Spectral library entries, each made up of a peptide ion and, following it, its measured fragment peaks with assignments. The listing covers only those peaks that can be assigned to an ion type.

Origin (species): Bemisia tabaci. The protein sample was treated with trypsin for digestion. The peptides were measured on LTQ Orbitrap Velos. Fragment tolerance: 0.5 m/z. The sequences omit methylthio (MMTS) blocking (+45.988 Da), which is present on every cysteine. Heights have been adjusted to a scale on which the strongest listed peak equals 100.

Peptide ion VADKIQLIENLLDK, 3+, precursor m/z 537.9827
Mz 721.59 Int 100 [y12++]
Mz 757.10 Int 51 [y13++]
Mz 731.36 Int 30 [y6]
Mz 768.44 Int 16 [b7]
Mz 732.36 Int 9 [y6 13C]
Mz 602.34 Int 8 [y5]
Mz 844.41 Int 7 [y7]
Mz 655.43 Int 6 [b6]
Mz 619.50 Int 5 [b11++]
Mz 441.55 Int 5 [b8++]
Mz 713.38 Int 5 [y6-H2O]
Mz 769.45 Int 4 [b7 13C]
Mz 957.51 Int 3 [y8]
Mz 748.09 Int 3 [y13-H2O++]
Mz 664.10 Int 3 [y11++]
Mz 603.32 Int 3 [y5 13C]
Mz 845.41 Int 2 [y7 13C]
Mz 262.18 Int 2 [y2]
Mz 656.47 Int 1 [b6 13C]
Certainty: confident